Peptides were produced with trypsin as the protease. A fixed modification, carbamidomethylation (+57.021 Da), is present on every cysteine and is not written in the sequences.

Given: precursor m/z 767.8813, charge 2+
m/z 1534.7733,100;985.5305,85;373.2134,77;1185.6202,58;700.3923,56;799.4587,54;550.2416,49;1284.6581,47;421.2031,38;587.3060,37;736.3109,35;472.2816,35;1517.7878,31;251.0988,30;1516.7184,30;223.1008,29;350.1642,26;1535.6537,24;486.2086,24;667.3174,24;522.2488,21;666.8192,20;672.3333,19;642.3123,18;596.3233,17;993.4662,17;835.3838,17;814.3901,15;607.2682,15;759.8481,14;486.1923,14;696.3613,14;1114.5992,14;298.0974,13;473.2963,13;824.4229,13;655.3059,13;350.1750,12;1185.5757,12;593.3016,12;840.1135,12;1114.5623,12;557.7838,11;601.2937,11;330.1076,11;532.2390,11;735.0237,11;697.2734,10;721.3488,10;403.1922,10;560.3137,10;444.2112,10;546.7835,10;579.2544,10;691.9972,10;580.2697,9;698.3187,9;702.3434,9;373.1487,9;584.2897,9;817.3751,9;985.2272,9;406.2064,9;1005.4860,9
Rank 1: SYVAEGEVLDVPTR (confidence 99%)
Modifications: none
Chemical formula: C67H107N17O24
Calculated mass: 1533.7675 Da
Precursor mass error: -12.7 ppm
Bond coverage: 10 of 13
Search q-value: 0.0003
Measured neutral mass: 1533.748 Da
Cleavage: one end was not made by the enzyme
Peak identities: y_3 373.21; y_4 472.28; y_5 587.31; y_6 700.39; y_7 799.46; y_9 985.53; y_10 1114.56; y_10++ 557.78; y_11 1185.62; y_11++ 593.30; y_12 1284.66; b_2 251.10; b_3 350.18; b_4 421.20; b_5 550.24; b_6 607.27; b_7 736.31; b_8 835.38; y_11-H2O++ 584.29; b_4-H2O 403.19; b_5-H2O 532.24; b_8-H2O 817.38; a_2 223.10; a_5 522.25